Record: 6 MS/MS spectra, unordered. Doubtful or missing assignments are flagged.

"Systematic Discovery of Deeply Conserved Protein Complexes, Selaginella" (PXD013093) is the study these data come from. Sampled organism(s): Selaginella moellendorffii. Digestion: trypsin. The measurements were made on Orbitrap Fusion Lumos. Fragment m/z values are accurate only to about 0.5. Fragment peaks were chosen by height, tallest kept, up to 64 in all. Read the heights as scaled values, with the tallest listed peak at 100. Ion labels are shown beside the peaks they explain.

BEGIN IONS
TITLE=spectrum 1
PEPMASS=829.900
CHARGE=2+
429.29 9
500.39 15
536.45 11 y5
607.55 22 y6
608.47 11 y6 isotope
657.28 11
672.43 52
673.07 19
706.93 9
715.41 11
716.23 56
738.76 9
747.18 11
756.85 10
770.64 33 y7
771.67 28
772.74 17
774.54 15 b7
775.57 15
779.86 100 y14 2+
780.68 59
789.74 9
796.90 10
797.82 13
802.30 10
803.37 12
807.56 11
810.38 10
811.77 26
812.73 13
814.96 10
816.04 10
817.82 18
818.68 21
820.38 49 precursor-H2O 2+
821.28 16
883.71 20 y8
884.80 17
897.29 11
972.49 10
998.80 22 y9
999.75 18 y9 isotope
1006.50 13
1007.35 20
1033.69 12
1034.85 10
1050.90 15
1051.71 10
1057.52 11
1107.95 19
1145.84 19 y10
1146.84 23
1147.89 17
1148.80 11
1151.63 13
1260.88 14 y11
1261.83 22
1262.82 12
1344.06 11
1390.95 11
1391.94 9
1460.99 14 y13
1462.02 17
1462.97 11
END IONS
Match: VPAEDFDLYAFNAGK as its M+2 isotope
Probability: 95%
Chemical formula: C77H109N17O24; Matched intensity: 29%; Neutral mass: 1657.785 Da (M+2 peak); Order not shown by the fragments: A3-E4, F11-K15

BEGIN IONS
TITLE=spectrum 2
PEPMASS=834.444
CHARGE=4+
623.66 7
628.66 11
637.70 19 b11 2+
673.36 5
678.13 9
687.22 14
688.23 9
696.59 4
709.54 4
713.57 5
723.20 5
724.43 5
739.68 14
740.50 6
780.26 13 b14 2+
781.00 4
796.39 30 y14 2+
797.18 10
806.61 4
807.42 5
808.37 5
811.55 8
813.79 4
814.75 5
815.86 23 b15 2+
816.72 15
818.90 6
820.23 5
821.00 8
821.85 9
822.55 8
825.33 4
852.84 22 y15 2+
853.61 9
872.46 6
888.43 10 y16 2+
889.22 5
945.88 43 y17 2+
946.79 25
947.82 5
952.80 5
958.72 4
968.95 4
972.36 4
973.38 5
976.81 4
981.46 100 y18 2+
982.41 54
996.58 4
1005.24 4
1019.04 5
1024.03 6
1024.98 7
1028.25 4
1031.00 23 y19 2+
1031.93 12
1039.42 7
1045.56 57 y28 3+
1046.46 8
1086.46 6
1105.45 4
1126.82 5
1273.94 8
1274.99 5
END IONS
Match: TVFLGHQLDDFVADAIISQ[+0.9840]LLLLDAM[+15.9949]DSKK as its M+1 isotope
Probability: 45%
Alternative assignments: TVFLGHQ[+0.9840]LDDFVADAIISQLLLLDAM[+15.9949]DSKK as its M+1 isotope (15%); TVFLGHQLDDFVADAIISQLLLLDAM[+15.9949]DSKK as its M+2 isotope (15%)
Deamidation and a 13C precursor both add about 1 Da.
Neutral mass: 3333.747 Da (M+1 peak)

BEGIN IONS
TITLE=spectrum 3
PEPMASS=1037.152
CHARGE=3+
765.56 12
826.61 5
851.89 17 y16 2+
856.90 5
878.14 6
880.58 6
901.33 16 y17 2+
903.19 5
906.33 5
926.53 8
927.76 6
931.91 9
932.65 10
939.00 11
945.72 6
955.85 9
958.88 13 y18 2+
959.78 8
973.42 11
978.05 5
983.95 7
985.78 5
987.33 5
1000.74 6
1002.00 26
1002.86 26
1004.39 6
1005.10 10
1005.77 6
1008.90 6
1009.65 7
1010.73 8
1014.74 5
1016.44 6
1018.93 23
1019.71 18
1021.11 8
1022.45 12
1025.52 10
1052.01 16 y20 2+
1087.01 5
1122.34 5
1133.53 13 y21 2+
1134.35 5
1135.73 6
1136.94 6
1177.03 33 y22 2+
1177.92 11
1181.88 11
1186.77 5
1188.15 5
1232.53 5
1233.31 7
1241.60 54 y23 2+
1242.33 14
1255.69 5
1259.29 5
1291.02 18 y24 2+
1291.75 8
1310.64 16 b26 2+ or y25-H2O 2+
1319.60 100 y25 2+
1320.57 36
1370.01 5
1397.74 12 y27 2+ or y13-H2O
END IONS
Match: EDAGVGVESYVSDVGDN[+0.9840]RPGIGSDNETTLR
Probability: 50%
Alternative assignments: EDAGVGVESYVSDVGDNRPGIGSDN[+0.9840]ETTLR (40%)
Neutral mass: 3108.434 Da

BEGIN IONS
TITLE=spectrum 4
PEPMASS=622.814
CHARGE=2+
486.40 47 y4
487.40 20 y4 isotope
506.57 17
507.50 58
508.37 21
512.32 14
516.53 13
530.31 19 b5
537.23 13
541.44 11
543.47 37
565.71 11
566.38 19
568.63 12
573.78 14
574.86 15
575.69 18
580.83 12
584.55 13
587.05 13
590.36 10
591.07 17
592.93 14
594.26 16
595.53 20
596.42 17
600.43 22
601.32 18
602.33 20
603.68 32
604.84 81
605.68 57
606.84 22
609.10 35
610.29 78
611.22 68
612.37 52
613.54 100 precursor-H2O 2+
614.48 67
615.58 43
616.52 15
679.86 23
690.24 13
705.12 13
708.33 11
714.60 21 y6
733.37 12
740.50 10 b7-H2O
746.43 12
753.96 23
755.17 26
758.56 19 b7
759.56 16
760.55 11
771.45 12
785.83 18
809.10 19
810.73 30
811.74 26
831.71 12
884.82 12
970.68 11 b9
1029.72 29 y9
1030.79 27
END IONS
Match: TIDEAVEPDVR as its M+1 isotope
Probability: 99%
Chemical formula: C52H86N14O21; Matched intensity: 17%; Neutral mass: 1243.613 Da (M+1 peak); Order not shown by the fragments: T1-I2, D3-A5, V6-E7, P8-D9, V10-R11

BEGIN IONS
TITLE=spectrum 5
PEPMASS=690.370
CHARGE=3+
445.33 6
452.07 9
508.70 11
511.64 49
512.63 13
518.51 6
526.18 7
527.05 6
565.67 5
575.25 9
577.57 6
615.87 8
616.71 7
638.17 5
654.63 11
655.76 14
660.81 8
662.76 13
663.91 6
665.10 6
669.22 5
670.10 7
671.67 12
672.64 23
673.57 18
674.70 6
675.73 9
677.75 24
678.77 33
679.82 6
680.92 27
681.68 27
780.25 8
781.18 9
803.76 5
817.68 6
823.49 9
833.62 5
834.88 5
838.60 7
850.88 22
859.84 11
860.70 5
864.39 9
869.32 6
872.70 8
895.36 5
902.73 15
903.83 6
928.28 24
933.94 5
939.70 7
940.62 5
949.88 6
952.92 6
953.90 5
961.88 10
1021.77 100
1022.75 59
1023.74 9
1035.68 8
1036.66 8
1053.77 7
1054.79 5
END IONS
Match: unidentified
Neutral mass: 2068.088 Da

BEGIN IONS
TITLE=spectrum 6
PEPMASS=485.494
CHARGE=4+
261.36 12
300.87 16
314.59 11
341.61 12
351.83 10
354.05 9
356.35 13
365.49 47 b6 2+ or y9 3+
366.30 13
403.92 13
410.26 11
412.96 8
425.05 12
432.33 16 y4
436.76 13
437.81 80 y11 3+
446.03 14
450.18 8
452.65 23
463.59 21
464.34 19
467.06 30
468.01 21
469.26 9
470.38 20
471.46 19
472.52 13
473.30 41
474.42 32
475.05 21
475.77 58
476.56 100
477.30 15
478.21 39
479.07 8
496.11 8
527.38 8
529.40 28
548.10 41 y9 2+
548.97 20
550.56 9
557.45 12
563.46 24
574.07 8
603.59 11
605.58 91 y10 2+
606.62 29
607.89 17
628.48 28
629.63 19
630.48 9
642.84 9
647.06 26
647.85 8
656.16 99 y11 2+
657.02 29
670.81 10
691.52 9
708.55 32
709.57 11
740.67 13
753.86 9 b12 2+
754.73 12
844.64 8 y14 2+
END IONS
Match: LHDYVTDFEKEELTAK as its M+1 isotope
Probability: 99%
Chemical formula: C87H132N20O30; Matched intensity: 27%; Neutral mass: 1937.947 Da (M+1 peak); Order not shown by the fragments: L1-H2, D3-V5, F8-E12, L13-K16